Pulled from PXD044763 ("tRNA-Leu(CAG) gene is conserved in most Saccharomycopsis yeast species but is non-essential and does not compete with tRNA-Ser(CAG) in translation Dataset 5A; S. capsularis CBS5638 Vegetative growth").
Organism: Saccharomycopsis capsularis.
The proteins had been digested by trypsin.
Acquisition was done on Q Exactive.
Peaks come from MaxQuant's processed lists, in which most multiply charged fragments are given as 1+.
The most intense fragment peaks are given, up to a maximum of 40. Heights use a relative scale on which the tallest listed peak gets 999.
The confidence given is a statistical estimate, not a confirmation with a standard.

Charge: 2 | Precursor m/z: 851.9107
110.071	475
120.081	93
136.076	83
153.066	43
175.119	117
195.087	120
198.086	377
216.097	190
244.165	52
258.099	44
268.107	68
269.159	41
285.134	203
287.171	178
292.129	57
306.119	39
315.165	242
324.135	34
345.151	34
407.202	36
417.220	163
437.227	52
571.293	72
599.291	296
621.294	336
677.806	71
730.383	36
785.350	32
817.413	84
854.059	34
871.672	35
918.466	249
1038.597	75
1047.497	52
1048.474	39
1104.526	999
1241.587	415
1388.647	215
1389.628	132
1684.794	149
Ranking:
1. GSAVFHGETSALENAGR (very high, 99%)
PTMs: none
Elemental formula: C71H111N23O26
Backbone bonds with an ion: 10 of 16
Protein: Cytosine deaminase (DASC09_062100, A0AAV5QWP1)
Residues: 50-66
Residues whose order the peaks leave open: G1-A3, A11-E13, N14-G16
Marked peaks: H immonium (110.071) | F immonium (120.081) | y1 (175.119) | internal HG (195.087) | b3-H2O (198.086) | b3 (216.097) | internal FH (285.134) | a4 (287.171) | b4 (315.165) | y4 (417.220) | a6 (571.293) | b6 (599.291) | y12(2+) (621.294) | y7 (730.383) | b8 (785.350) | y8 (817.413) | y9 (918.466) | y10 (1047.497) | y11 (1104.526) | y12 (1241.587) | y13 (1388.647)